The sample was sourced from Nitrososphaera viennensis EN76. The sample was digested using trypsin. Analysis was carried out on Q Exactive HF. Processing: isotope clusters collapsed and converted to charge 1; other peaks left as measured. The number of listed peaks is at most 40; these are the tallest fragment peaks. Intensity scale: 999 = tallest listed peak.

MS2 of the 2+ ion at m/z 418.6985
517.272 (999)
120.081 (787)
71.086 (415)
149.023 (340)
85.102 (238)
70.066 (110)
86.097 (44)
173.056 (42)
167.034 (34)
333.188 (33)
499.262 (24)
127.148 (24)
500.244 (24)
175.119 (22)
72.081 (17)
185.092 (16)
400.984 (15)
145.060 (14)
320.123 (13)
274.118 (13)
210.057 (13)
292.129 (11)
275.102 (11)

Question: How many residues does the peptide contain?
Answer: Residues: 8.

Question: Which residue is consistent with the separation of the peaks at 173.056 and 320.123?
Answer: The step is 147.067; phenylalanine (F) has residue mass 147.068 and matches it.

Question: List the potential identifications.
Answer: DGFPSTGR
Conf.: 95%

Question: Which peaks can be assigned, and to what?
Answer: 175.12 y1 | 333.19 y3 | 517.27 y5 | 173.06 b2 | 320.12 b3 | 499.26 y5-H2O | 500.24 y5-NH3 | 145.06 a2 | 292.13 a3 | 185.09 internal PS | 70.07 imm(P) | 120.08 imm(F)

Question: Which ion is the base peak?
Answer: That peak, m/z 517.272, is y5: the last 5 residues (PSTGR), charge 1+.

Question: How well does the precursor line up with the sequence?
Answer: Since the calculated m/z is 418.6985, the error works out to 0.0 ppm.

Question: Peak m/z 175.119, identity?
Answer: Peak m/z 175.119 -> y1: the last residue (R), charge 1+.

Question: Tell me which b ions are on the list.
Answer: b2 and b3.